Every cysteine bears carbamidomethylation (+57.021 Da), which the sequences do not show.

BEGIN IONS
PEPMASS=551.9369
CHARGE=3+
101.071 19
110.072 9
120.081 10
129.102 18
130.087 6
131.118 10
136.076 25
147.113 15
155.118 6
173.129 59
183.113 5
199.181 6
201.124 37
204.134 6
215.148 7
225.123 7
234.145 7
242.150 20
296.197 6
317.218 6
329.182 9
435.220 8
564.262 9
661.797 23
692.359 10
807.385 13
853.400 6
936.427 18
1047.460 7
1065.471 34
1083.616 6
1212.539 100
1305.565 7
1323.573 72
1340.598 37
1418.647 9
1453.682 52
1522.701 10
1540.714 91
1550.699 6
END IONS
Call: LSLQFEEDKENSSK
Est. probability: 99%
Competing matches: none in contention
Modifications: none
Calculated monoisotopic mass: 1652.7893 Da
Precursor error: -0.3 ppm
Matched intensity: 86%
Backbone bonds with an ion: 12 of 13
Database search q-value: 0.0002
Neutral mass: 1652.789 Da
Ions assigned: [(1212.54, "y10"), (1540.71, "y13"), (1323.57, "y11-17"), (173.13, "a2"), (1453.68, "y12"), (201.12, "b2"), (1340.60, "y11"), (1065.47, "y9"), (661.80, "y11-18^2"), (242.15, "int(LQ)"), (101.07, "immonium Q"), (129.10, "y1-18"), (936.43, "y8"), (147.11, "y1"), (807.39, "y7"), (1522.70, "y13-18"), (692.36, "y6"), (120.08, "immonium F"), (564.26, "y5"), (329.18, "int(SLQ)"), (435.22, "y4"), (234.15, "y2"), (1047.46, "y9-18"), (130.09, "y1-17"), (296.20, "b3-18"), (183.11, "b2-18")]

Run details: Origin (species): Homo sapiens. Sample conditions: strain: HEK293; material: cell lysate pull-down (bound fraction); extract: nanotrap immunoprecipitation. The digesting enzyme was trypsin. Instrument | Q Exactive HF. The peak lists were processed by MaxQuant, which moves fragments of known charge to their 1+ m/z.